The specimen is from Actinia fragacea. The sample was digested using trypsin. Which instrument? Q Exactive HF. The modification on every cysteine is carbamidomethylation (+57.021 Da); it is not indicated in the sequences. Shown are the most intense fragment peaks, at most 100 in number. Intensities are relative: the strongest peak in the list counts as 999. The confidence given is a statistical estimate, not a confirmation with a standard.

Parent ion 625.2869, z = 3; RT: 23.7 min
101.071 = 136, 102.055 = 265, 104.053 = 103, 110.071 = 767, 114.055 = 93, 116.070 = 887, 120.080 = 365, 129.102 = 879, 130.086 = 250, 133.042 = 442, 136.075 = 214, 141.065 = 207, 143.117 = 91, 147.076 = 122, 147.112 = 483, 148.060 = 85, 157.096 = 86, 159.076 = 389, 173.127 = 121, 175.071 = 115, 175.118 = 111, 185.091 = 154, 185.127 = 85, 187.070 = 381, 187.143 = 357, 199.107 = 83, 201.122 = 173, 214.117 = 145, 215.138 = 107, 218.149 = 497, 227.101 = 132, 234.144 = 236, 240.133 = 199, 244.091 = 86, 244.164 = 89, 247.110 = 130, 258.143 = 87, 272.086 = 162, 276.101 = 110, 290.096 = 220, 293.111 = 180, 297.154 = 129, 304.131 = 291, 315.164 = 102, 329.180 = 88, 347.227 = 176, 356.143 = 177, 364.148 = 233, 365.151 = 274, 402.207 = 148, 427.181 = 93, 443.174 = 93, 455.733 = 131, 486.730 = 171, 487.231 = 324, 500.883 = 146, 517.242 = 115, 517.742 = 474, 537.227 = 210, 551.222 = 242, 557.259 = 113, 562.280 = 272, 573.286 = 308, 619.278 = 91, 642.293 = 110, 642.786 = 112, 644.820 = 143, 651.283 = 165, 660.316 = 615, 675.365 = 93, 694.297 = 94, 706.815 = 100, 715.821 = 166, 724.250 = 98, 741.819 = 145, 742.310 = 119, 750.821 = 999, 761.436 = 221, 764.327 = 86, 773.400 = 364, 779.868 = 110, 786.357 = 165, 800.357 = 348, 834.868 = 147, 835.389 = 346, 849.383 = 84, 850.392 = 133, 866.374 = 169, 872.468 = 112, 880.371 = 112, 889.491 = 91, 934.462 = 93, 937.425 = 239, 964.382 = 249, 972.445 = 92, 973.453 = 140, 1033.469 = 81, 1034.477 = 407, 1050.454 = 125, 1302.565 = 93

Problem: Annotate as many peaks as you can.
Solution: 147.112 y1 +K, 218.149 y2 +A, 573.286 y5 +PEE, 660.316 y6 +S, 773.400 y7 +L, 455.733 y8++ +H, 715.821 y12++, 779.868 y13++ +K, 187.070 b2 +GE, 964.382 b8, 551.222 b9++ +H, 651.283 b11++ +LS, 764.327 b13++ +PE, 129.102 y1-H2O, 130.086 y1-NH3, 201.122 y2-NH3, 329.180 y3-H2O, 642.293 y11-H2O++, 642.786 y11-NH3++, 706.815 y12-H2O++, 835.389 y14-H2O++, 427.181 b4-NH3, 159.076 a2, 619.278 precursor-H2O+++, 937.425 precursor++, 356.143 PEE internal, 443.174 SPEE internal, 102.055 E immonium, 110.071 H immonium, 120.080 F immonium

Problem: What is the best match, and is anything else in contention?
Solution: {"GEEKEEFDHLSPEEAK": "99%"}

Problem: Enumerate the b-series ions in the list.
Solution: b2, b8, b9, b11 and b13.